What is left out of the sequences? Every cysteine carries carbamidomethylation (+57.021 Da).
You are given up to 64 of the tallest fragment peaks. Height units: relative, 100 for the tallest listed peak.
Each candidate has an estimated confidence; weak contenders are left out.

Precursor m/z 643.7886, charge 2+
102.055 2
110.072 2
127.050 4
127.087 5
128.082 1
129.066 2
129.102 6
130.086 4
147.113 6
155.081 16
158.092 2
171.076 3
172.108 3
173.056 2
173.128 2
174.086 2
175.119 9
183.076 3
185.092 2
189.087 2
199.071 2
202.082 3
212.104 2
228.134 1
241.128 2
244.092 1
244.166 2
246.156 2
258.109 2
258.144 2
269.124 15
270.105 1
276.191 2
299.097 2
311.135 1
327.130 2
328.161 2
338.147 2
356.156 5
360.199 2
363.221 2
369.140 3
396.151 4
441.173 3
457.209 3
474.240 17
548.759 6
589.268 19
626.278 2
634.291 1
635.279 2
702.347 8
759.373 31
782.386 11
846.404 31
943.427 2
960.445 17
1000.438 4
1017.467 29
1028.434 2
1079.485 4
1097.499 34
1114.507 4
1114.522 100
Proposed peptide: GDPGNSGLDNNAR (prob. 0.99)
Molecular formula: C49H79N19O22
Precursor mass error: -1.6 ppm
Explained intensity: 79%
Cleavages seen: 11 of 12
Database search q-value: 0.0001
Species: Danio rerio
Peak assignments:
internal-PG-CO: 127.087
internal-PG: 155.081
y1-NH3: 158.092
b2: 173.056
internal-NS-CO: 174.086
y1: 175.119
internal-NS: 202.082
y2: 246.156
internal-SGL: 258.144
internal-PGN: 269.124
b3: 270.105
b4: 327.130
internal-PGNS: 356.156
y3: 360.199
b5: 441.173
y4: 474.240
y11-H2O^2: 548.759
y5: 589.268
precursor-NH3^2: 635.279
y6: 702.347
y7: 759.373
y8: 846.404
y9-NH3: 943.427
y9: 960.445
y10-NH3: 1000.438
y10: 1017.467
y11-NH3: 1097.499
y11: 1114.522

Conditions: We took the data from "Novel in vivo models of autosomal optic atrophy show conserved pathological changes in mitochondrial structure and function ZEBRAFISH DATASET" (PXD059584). Material from Danio rerio was analysed. Protein cleavage by trypsin. Mass spectrometer: Q Exactive. Charge deconvolution was applied to those fragments whose charge was readable.